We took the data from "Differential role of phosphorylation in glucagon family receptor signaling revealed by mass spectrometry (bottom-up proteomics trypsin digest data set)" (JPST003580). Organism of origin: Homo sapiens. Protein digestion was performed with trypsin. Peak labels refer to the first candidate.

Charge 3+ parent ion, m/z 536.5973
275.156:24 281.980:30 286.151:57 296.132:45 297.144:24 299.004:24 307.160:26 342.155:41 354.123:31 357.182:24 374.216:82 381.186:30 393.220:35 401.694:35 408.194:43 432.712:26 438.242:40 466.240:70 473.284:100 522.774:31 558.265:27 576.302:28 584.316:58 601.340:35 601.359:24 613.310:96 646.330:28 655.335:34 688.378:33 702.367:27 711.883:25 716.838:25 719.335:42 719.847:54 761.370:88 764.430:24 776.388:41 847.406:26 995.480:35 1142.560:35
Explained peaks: {"y3 +AQR": 374.22, "y4 +V": 473.28, "y5 +Q": 601.34, "y6 +C[Carbamidomethyl]": 761.37, "y6(2+)": 381.19, "y8 +YA": 995.48, "y9 +F": 1142.56, "y12(2+) +TGH": 719.34, "b4": 466.24, "b5 +F": 613.31, "b5(2+)": 307.16, "b6 +Y": 776.39, "b7 +A": 847.41, "y2-NH3": 286.15, "y3-NH3": 357.18, "y5-NH3": 584.32, "y7-NH3(2+)": 408.19, "int(GHF)": 342.16}
Assignment: [Carbamidomethyl]-ITGHFYAC[Carbamidomethyl]QVAQR
Estimated confidence: highly likely
Monoisotopic mass: 1606.7674 Da
Precursor mass error: +1.6 ppm
Intensity explained: 58%
Bonds covered: 8 of 12
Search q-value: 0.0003
Taxon: Homo sapiens
Precursor neutral mass: 1606.770 Da
Order not fixed by the main ion series: T2-H4, A11-R13